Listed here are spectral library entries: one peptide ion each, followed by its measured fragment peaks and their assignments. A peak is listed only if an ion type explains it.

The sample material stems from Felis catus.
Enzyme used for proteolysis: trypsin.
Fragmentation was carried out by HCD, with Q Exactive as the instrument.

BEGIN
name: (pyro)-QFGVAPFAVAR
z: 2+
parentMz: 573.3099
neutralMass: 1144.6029
101.072; 2 <imm. Q>
120.081; 17 <imm. F>
169.097; 2 <int. AP>
175.119; 19 <y1+>
217.133; 3 <int. PF-CO>
219.115; 2 <int. FA>
245.128; 3 <int. PF>
246.156; 8 <y2+>
259.107; 9 <b2+>
288.134; 2 <a3+>
316.129; 2 <b3+>
316.165; 7 <int. APF>
330.695; 20 <y6++>
345.221; 3 <y3+>
387.202; 64 <a4+>
415.195; 24 <b4+>
416.259; 7 <y4+>
563.329; 12 <y5+>
660.382; 100 <y6+>
731.419; 51 <y7+>
END
Conf.: 99%